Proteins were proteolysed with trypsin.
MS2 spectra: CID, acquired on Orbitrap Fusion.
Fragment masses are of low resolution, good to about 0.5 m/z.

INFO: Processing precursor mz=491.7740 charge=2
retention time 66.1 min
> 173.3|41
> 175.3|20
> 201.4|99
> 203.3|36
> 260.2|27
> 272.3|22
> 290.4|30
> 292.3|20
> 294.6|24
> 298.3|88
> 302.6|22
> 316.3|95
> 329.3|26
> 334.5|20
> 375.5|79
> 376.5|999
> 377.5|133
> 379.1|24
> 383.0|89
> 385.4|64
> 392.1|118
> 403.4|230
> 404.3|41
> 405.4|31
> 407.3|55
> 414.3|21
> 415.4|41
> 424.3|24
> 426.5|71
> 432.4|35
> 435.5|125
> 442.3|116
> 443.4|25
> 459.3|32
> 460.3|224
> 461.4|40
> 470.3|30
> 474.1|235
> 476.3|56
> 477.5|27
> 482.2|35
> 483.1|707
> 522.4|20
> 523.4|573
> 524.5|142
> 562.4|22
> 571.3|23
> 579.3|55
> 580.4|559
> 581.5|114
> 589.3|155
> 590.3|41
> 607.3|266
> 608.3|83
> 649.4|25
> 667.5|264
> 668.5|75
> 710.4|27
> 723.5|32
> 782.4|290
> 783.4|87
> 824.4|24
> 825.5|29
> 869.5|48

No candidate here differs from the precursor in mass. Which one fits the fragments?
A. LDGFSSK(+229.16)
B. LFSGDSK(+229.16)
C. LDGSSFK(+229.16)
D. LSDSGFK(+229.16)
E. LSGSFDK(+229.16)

Best fit: D

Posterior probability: 99%
Annotation:
* 376.5 = y1
* 523.4 = y2
* 580.4 = y3
* 667.5 = y4
* 782.4 = y5
* 392.1 = y5++
* 869.5 = y6
* 435.5 = y6++
* 201.4 = b2
* 316.3 = b3
* 403.4 = b4
* 460.3 = b5
* 607.3 = b6
* 562.4 = y3-H2O
* 649.4 = y4-H2O
* 383.0 = y5-H2O++
* 298.3 = b3-H2O
* 385.4 = b4-H2O
* 442.3 = b5-H2O
* 589.3 = b6-H2O
* 173.3 = a2
* 483.1 = p-H2O++
* 377.5 = y1 isotope
* 404.3 = b4 isotope
* 443.4 = b5-H2O isotope
* 461.4 = b5 isotope
* 524.5 = y2 isotope
* 581.5 = y3 isotope
* 590.3 = b6-H2O isotope
* 608.3 = b6 isotope
* 668.5 = y4 isotope
* 783.4 = y5 isotope